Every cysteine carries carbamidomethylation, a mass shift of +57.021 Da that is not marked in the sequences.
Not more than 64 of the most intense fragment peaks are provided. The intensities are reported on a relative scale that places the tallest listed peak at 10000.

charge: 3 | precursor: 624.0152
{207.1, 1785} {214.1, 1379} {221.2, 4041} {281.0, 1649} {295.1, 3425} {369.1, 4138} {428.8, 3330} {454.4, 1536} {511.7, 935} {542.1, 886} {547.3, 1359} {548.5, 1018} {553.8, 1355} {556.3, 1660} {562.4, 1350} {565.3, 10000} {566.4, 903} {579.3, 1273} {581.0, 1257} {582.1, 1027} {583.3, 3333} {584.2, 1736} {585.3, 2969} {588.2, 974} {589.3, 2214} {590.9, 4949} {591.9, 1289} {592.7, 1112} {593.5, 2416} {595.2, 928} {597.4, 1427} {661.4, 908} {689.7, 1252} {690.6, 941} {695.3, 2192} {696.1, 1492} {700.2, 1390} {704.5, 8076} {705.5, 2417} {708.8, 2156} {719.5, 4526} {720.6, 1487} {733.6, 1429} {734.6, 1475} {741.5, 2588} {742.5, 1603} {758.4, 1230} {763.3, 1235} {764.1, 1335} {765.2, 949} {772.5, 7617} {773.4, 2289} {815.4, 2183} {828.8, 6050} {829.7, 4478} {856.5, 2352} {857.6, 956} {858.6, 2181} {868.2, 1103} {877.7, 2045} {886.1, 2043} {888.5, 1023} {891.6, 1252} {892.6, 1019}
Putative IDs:
1) VNLK(+8)YDSWHK(+8)EVLSK(+8) (prob. 99%)
Elemental formula: C67[13C]18H132N16[15N]6O24
Calculated monoisotopic mass: 1869.0211 Da
Precursor error: +1.4 ppm
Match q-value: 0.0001
Organism: Homo sapiens
Order taken from the database: Y5-D6, S7-W8, L13-S14
Peaks accounted for: 454.4 y(4); 583.3 y(5); 719.5 y(6); 856.5 y(7); 428.8 y(7)++; 565.3 y(9)++; 704.5 y(11)++; 772.5 y(12)++; 828.8 y(13)++; 886.1 y(14)++; 214.1 b(2); 741.5 b(6); 758.4 b(12)++; 858.6 b(14)++; 720.6 y(6) M+1; 742.5 b(6) M+1; 857.6 y(7) M+1

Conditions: The sample comes from Homo sapiens. The sample: strain: RPE-1; material: cell lysate; extract: GFP nanotrap immunoprecipitation; silac channels: GFP (light), GFP-SNX3 (medium), GFP-SNX12 (heavy). Digest: trypsin. Mass spectrometer LTQ Orbitrap Velos, fragmentation CID. Fragment tolerance: 0.5 m/z.